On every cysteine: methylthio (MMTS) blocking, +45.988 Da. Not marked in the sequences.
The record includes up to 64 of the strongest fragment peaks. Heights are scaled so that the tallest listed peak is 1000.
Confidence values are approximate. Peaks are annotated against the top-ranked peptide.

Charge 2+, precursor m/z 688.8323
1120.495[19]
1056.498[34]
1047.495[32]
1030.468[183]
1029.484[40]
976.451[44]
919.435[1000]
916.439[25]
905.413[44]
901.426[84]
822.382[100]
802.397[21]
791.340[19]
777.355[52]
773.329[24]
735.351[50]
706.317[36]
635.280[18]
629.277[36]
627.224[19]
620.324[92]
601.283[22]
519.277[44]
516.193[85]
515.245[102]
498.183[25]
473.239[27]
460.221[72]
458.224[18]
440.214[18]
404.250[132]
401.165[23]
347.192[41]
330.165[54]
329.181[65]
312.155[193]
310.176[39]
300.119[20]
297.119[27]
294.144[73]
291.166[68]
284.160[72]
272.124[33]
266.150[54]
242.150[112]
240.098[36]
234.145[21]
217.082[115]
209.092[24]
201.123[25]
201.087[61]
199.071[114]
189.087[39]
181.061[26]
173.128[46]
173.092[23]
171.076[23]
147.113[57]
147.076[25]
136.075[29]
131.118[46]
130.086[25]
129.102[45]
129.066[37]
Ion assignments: 129.102 y1-H2O, 130.086 y1-NH3, 147.113 y1, 173.128 int. SI-CO, 189.087 a2, 199.071 b2-H2O, 201.123 int. SI, 217.082 b2, 234.145 y2, 242.150 int. IQ, 291.166 y3, 300.119 int. PSD, 312.155 b3-H2O, 329.181 int. SIQ, 330.165 b3, 401.165 int. PSDT, 404.250 y4, 440.214 b4-H2O, 458.224 b4, 460.221 y9++, 515.245 y10-H2O++, 516.193 int. PSDTD, 519.277 y5, 620.324 y6, 629.277 int. PSDTDL, 735.351 y7, 822.382 y8, 901.426 y9-H2O, 919.435 y9, 1029.484 y10-H2O, 1030.468 y10-NH3, 1047.495 y10
Hits:
1. ESIQPSDTDLGSK, probability 99%
Modified residues: none; Monoisotopic mass: 1375.6467 Da; Precursor mass error: +2.4 ppm; Matched intensity: 74%; Protein: 33 kDa subunit of oxygen evolving system of photosystem II (AXG93_4295s1910, A0A176WD99); Position in protein: 301-313; Cleavage: one end was not made by the enzyme

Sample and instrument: Sample from Marchantia polymorpha. Protease used: trypsin. Spectra from Orbitrap Exploris 480, fragmentation method HCD.